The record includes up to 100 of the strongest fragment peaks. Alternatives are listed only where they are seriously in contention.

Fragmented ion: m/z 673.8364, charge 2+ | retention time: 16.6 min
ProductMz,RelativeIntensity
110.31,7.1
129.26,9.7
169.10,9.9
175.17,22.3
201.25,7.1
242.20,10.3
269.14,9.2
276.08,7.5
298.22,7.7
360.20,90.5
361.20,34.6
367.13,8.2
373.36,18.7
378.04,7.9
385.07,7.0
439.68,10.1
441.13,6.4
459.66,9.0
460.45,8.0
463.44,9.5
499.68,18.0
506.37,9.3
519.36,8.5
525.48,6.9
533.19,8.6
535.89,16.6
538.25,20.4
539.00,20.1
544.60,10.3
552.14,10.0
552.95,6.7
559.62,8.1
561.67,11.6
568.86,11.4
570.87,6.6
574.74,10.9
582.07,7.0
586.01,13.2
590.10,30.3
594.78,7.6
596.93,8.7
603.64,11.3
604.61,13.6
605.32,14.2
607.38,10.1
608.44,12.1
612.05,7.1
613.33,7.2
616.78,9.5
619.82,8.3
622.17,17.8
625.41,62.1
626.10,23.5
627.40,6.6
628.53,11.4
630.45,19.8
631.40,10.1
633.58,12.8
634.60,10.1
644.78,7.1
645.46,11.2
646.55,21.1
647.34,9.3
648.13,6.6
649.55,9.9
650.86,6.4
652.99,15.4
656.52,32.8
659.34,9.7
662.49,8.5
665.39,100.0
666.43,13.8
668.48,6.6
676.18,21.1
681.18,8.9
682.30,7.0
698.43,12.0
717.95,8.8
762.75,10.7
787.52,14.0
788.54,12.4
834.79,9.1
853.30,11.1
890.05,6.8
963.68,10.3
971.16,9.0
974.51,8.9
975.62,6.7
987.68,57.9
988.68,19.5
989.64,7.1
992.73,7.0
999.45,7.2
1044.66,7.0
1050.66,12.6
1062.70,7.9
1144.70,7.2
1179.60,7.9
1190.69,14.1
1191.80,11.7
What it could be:
#1 REVEALSSDGQR | 0.98
Mods: none
Calculated mass: 1345.6586 Da
Share of listed intensity explained: 19%
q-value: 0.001
Order taken from the database: E2-L6, S7-D9, G10-Q11
Assignments:
129.26 a(1)
175.17 y(1)
269.14 b(2)-NH3
360.20 y(3)
367.13 b(3)-H2O
649.55 y(6)
698.43 b(6)
987.68 b(9)
988.68 b(9) M+1
1144.70 a(11)
1190.69 y(11)
1191.80 y(11) M+1

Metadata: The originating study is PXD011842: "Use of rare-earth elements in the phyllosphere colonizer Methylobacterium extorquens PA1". The material is from Methylorubrum extorquens PA1. Sample details: strain: PA1; material: bacterial cells. Digested with trypsin. Fragment spectra were generated by HCD and measured on Orbitrap Fusion. Low-resolution MS/MS; allow 0.5 m/z on fragment masses.